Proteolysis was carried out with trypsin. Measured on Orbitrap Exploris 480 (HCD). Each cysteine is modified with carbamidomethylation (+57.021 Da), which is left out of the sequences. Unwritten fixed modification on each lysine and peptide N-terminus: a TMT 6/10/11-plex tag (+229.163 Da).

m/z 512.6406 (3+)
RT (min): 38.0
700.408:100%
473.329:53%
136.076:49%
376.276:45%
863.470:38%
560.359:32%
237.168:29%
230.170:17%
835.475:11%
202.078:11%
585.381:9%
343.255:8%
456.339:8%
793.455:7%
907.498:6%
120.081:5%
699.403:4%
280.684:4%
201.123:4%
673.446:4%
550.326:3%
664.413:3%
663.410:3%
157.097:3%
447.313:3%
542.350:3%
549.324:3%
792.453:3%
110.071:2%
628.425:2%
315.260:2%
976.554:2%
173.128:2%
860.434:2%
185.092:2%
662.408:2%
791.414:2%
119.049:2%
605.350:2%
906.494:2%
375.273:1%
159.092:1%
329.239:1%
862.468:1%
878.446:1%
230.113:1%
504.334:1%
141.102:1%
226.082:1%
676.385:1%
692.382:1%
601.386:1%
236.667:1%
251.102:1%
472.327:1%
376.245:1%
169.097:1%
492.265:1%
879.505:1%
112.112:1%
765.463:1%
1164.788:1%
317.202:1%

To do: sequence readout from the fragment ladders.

A precursor at m/z 512.6406 with charge 3+ means a neutral mass of 1534.900 Da.

y series, C-terminal residue first, counted from water plus a proton (19.018):
y1 376.276: +357.258 = K(+229.16)
y2 473.329: +97.053 = P
y3 560.359: +87.030 = S
y4 673.446: +113.087 = L/I
Whole peptide (MH+) minus the last y ion: 862.46 = a gap of unknown composition

In the b series, reading runs from the N-terminus and begins at a proton (1.007):
b1 343.255: +342.248 = L/I with the terminal +229.16
b2 456.339: +113.084 = L/I
b3 585.381: +129.042 = E
b4 700.408: +115.027 = D
b5 863.470: +163.062 = Y
b6 976.554: +113.084 = L/I
Going from the last b ion to the whole peptide (MH+ minus water): 541.34 = a gap of unknown composition

The match is LLEDYISPK (calculated mass 1534.901 Da). The ladders do not distinguish L from I.

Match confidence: 99%
Interpreted peaks: b4 (700.41), y2 (473.33), Y immonium (136.08), y1 (376.28), b5 (863.47), y3 (560.36), y2++ (237.17), whole tag (230.17), a5 (835.48), b3 (585.38), b1 (343.26), b2 (456.34), y3++ (280.68), internal-IS (201.12), y4 (673.45), internal-SP-CO (157.10), y3-H2O (542.35), a1 (315.26), b6 (976.55), internal-IS-CO (173.13), internal-SP (185.09)